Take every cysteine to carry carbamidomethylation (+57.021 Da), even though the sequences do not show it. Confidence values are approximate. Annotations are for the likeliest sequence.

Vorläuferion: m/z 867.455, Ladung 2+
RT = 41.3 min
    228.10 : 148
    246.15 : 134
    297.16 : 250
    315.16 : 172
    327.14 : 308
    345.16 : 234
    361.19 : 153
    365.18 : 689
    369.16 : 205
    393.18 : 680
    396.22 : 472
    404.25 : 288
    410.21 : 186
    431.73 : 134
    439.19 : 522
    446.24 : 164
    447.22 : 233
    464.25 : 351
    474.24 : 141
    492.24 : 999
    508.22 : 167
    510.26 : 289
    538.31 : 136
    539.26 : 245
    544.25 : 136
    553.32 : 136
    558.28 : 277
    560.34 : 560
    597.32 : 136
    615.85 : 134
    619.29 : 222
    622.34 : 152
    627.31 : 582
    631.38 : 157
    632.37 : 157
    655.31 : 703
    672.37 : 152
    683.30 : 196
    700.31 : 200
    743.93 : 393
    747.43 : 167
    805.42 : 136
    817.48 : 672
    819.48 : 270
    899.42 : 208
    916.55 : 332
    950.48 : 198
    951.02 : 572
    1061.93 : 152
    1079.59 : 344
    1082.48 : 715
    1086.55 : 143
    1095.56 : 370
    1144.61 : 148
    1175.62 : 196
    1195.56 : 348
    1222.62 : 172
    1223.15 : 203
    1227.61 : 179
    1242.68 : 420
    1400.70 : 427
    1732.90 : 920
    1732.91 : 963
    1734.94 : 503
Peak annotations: 404.25 [y4]; 560.34 [y6 +GV]; 631.38 [y7 +A]; 817.48 [y9 +SV]; 916.55 [y10 +V]; 1242.68 [y12 +YY]; 393.18 [b4]; 492.24 [b5 +V]; 655.31 [b6 +Y]; 228.10 [b3-H2O]; 474.24 [b5-H2O]; 365.18 [a4]; 464.25 [a5]; 410.21 [FVY internal]
Peptide candidates:
* TSGFVYYVSVAGVTGVK - confident
Share of listed intensity explained: 31%
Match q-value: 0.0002
From protein: Tryptophan synthase alpha chain (trpA, B8H661)
Residues: 172-188
Protein's organism: Caulobacter vibrioides
Precursor neutral mass: 1732.895 Da
Order not fixed by the main ion series: T1-F4, S9-V10, G12-V13, T14-K17

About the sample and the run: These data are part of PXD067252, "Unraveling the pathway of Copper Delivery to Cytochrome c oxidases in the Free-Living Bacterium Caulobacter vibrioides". Species: Caulobacter vibrioides NA1000. Sample details: strain: NA1000; material: whole cells. The protein sample was treated with trypsin for digestion. The measurements were made on timsTOF Pro.